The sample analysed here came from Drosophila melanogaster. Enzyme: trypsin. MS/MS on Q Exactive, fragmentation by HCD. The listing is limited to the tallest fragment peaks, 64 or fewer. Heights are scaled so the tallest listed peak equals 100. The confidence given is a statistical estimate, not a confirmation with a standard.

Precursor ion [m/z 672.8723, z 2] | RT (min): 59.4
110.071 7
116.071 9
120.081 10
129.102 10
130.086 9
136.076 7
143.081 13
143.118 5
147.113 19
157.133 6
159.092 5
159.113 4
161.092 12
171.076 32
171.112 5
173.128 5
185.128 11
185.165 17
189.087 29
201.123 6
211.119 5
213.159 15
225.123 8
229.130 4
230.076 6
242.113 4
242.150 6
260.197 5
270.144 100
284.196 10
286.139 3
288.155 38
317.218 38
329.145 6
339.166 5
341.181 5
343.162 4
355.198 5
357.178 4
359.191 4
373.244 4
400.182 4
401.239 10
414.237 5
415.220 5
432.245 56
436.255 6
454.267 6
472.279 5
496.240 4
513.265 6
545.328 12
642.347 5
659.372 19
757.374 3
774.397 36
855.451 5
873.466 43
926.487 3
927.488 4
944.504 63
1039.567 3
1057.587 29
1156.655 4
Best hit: STVLAVDNLN(+0.98)GIK, 0.99
Monoisotopic mass: 1343.7296 Da
Bonds covered: 11 of 12
Source protein: RNA-binding motif protein, X-linked 2 (cg10466, Q9VIS0)
Protein's organism: Drosophila melanogaster
Fragment ions:
110.071 7 none
116.071 9 none
120.081 10 none
129.102 10 y1-H2O
130.086 9 y1-NH3
136.076 7 none
143.081 13 none
143.118 5 int. AV-CO
147.113 19 y1
157.133 6 int. LA-CO
159.092 5 none
159.113 4 none
161.092 12 a2
171.076 32 b2-H2O
171.112 5 int. AV
173.128 5 int. TV-CO
185.128 11 int. LA
185.165 17 int. VL-CO
189.087 29 b2
201.123 6 int. TV
211.119 5 none
213.159 15 int. VL
225.123 8 none
229.130 4 none
230.076 6 int. DN
242.113 4 none
242.150 6 none
260.197 5 y2
270.144 100 b3-H2O
284.196 10 int. VLA
286.139 3 int. AVD
288.155 38 b3
317.218 38 y3
329.145 6 int. VDN
339.166 5 none
341.181 5 none
343.162 4 int. DNL
355.198 5 none
357.178 4 none
359.191 4 none
373.244 4 a4
400.182 4 int. AVDN
401.239 10 b4
414.237 5 y4-H2O
415.220 5 y4-NH3
432.245 56 y4
436.255 6 none
454.267 6 b5-H2O
472.279 5 b5
496.240 4 none
513.265 6 none
545.328 12 y5
642.347 5 y6-NH3
659.372 19 y6
757.374 3 y7-NH3
774.397 36 y7
855.451 5 y8-H2O
873.466 43 y8
926.487 3 y9-H2O
927.488 4 none
944.504 63 y9
1039.567 3 y10-H2O
1057.587 29 y10
1156.655 4 y11